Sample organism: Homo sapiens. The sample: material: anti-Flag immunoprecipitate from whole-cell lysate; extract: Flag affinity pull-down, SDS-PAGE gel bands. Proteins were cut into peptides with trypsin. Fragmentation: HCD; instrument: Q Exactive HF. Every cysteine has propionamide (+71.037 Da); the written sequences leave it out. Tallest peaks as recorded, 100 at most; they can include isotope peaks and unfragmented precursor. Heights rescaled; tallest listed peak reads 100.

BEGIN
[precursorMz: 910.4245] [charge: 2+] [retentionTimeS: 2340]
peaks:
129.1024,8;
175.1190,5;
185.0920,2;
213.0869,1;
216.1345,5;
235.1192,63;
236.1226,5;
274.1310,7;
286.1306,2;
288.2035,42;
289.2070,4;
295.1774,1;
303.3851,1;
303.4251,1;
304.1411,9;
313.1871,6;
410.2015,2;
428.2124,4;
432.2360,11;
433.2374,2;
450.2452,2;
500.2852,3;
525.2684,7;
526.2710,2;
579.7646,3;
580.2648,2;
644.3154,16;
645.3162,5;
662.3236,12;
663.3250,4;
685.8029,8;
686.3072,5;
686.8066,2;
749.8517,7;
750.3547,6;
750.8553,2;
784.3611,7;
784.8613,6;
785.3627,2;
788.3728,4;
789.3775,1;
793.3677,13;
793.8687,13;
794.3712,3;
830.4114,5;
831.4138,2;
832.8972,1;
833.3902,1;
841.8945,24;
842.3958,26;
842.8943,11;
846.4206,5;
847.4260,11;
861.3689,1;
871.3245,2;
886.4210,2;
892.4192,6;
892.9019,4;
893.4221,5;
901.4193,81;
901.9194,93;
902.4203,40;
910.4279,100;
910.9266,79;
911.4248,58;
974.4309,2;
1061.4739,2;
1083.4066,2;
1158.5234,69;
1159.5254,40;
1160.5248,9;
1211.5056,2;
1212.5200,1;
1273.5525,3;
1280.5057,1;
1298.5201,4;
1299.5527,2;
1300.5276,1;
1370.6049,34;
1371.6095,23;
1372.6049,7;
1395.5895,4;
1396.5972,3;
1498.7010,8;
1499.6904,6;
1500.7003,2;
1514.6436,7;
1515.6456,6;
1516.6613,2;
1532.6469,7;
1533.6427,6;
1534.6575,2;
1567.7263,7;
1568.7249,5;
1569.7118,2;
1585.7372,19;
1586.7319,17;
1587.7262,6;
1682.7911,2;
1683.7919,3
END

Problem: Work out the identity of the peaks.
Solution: 175.1190 is y1 +R, 288.2035 is y2 +L, 500.2852 is y4 +PD, 788.3728 is y6 +CN, 974.4309 is y8 +GE, 1061.4739 is y9 +S, 1158.5234 is y10 +P, 579.7646 is y10++, 1273.5525 is y11 +D, 1370.6049 is y12 +P, 685.8029 is y12++, 1498.7010 is y13 +K, 749.8517 is y13++, 1585.7372 is y14 +S, 793.3677 is y14++, 1682.7911 is y15 +P, 841.8945 is y15++, 235.1192 is b2 +HP, 450.2452 is b4 +SK, 662.3236 is b6 +PD, 846.4206 is b8 +PS, 1532.6469 is b14, 1567.7263 is y14-H2O, 784.3611 is y14-H2O++, 832.8972 is y15-H2O++, 304.1411 is b3-H2O, 432.2360 is b4-H2O, 644.3154 is b6-H2O, 1514.6436 is b14-H2O, 901.4193 is precursor-H2O++, 910.4279 is precursor++, 185.0920 is int. PS, 213.0869 is int. PD, 216.1345 is int. SK, 295.1774 is int. PSK-H2O, 313.1871 is int. PSK, 428.2124 is int. SKPD, 525.2684 is int. PSKPD, 236.1226 is b2 isotope, 289.2070 is y2 isotope, 433.2374 is b4-H2O isotope, 526.2710 is int. PSKPD isotope, 580.2648 is y10++ isotope, 645.3162 is b6-H2O isotope, 663.3250 is b6 isotope, 686.3072 is y12++ isotope, 686.8066 is y12++ 2nd isotope, 750.3547 is y13++ isotope, 750.8553 is y13++ 2nd isotope, 784.8613 is y14-H2O++ isotope, 785.3627 is y14-H2O++ 2nd isotope, 789.3775 is y6 isotope, 793.8687 is y14++ isotope, 794.3712 is y14++ 2nd isotope, 842.3958 is y15++ isotope, 842.8943 is y15++ 2nd isotope, 901.9194 is precursor-H2O++ isotope, 902.4203 is precursor-H2O++ 2nd isotope, 910.9266 is precursor++ isotope, 911.4248 is precursor++ 2nd isotope, 1159.5254 is y10 isotope, 1160.5248 is y10 2nd isotope, 1371.6095 is y12 isotope, 1372.6049 is y12 2nd isotope, 1515.6456 is b14-H2O isotope, 1516.6613 is b14-H2O 2nd isotope, 1533.6427 is b14 isotope, 1534.6575 is b14 2nd isotope, 1568.7249 is y14-H2O isotope, 1586.7319 is y14 isotope, 1587.7262 is y14 2nd isotope, 1683.7919 is y15 isotope

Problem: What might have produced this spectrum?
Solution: HPSKPDPSGECNPDLR (prob. 0.99)

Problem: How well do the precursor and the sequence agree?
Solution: m/z calculated: 910.4232. Resulting error: +1.4 ppm.